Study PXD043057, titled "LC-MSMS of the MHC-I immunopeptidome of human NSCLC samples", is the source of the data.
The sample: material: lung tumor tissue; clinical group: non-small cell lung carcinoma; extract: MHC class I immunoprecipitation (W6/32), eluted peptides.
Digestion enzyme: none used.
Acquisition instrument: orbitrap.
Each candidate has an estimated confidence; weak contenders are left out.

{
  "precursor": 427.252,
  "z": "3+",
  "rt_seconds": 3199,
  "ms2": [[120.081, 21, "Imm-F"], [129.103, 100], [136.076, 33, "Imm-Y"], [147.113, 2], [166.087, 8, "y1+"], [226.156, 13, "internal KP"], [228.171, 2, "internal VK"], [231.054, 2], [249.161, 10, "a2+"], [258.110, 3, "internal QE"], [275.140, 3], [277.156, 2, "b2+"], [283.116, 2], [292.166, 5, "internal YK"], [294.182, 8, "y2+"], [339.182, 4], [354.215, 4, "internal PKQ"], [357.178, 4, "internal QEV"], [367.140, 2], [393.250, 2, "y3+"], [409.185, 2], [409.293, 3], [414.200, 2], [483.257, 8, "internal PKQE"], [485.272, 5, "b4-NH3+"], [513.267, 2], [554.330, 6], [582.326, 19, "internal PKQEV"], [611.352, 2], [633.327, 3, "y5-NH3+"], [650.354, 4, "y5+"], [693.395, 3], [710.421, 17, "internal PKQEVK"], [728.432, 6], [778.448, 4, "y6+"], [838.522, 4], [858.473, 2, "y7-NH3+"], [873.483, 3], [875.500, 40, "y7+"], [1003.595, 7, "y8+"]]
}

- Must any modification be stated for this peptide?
  None to report.

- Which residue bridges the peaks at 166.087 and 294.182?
  The interval measures 128.095 and matches lysine (K), residue mass 128.095.

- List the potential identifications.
  LYKPKQEVKF
Assignment confidence: 0.99
Runners-up: n/a

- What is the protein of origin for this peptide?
  CD109 antigen (CD109, Q6YHK3), residues 139 to 148.

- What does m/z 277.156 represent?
  The ion b2+ accounts for m/z 277.156: the first 2 residues (LY), charge 1+.

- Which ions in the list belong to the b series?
  b2.